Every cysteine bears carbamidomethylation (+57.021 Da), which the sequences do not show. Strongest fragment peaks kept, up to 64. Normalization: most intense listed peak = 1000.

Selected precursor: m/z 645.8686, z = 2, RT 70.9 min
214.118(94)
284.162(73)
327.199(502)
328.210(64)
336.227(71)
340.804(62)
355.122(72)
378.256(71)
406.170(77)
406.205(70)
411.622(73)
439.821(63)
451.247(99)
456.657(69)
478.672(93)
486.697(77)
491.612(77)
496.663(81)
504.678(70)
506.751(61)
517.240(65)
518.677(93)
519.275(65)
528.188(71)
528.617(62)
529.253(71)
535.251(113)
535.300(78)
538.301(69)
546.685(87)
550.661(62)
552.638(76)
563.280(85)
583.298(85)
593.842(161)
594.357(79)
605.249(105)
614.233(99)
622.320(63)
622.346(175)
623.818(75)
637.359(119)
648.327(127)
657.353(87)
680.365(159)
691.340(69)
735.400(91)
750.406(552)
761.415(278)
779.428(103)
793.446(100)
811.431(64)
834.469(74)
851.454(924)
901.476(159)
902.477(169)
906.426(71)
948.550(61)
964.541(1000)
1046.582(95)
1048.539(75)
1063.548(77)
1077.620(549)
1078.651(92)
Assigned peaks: b2 = 214.118 | b3 = 327.199 | y6 = 622.346 | parent-NH3^2+ = 637.359 | y8 = 750.406 | y9 = 851.454 | y10 = 964.541 | y11 = 1077.620
First choice: NVLLTGATGFLGK
How sure: highly likely
Error: -9.0 ppm; Matched intensity: 44%; Cleavages seen: 5 of 12; From protein: Fatty acyl-CoA reductase (FAR1, A0A3Q1NJQ0); Position in protein: 12-24; Species: Bos taurus; Observed mass: 1289.723 Da
Another precursor seems to contribute: ELFPIQMEGVK, 2+, precursor 645.84. Ions: y5 = 563.280 | y6 = 691.340 | y8 = 901.476 | y9 = 1048.539

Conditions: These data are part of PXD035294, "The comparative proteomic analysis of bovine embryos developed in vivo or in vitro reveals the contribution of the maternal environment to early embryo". Sample origin: Bos taurus. The study compares the proteome of bovine embryos developed in vivo (recovered from superovulated, inseminated donors) with embryos produced in vitro, to assess the maternal contribution to early development. Pools of 4 grade-1 embryos at five stages (4-6 cell, 8-12 cell, morula, compact morula, blastocyst) were analysed by label-free quantitative nanoLC-MS/MS, with 3-4 pools per origin and stage. Protease for the digest: trypsin. Tandem mass spectra were obtained on timsTOF.